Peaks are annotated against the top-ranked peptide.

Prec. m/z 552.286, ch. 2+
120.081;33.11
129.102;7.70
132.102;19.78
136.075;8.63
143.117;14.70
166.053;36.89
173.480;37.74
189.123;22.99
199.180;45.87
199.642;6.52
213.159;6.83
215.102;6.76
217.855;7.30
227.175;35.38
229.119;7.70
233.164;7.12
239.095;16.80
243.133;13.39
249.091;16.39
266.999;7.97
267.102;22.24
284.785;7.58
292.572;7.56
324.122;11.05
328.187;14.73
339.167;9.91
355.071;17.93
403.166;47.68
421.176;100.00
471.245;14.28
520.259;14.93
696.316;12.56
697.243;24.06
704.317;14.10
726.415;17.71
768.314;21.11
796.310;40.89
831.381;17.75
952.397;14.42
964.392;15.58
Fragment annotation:
* 166.053 = y1
* 199.180 = a2
* 227.175 = b2
* 249.091 = y2-H2O
* 267.102 = y2
* 324.122 = y3
* 328.187 = internal LVD
* 403.166 = y4-H2O
* 421.176 = y4
Proposed sequence: ILVDLEPGTM(ox)
ID confidence: 99%
Chemical formula: C48H82N10O17S
Measured neutral mass: 1102.557 Da
Order not fixed by the main ion series: V3-E6

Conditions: The sample was taken from Homo sapiens. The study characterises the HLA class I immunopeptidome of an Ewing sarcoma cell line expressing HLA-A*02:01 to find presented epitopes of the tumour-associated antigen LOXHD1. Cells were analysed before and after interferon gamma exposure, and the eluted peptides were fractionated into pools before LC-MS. Conditions of this sample: run type: fraction series; strain: SK-N-MC expressing HLA-A*02:01; material: cells; health: Ewing sarcoma; treatment: untreated; extract: HLA class I peptides (bb7.2 immunoprecipitation); fraction: 9. Undigested sample; no protease applied. Spectra were acquired on Orbitrap Fusion.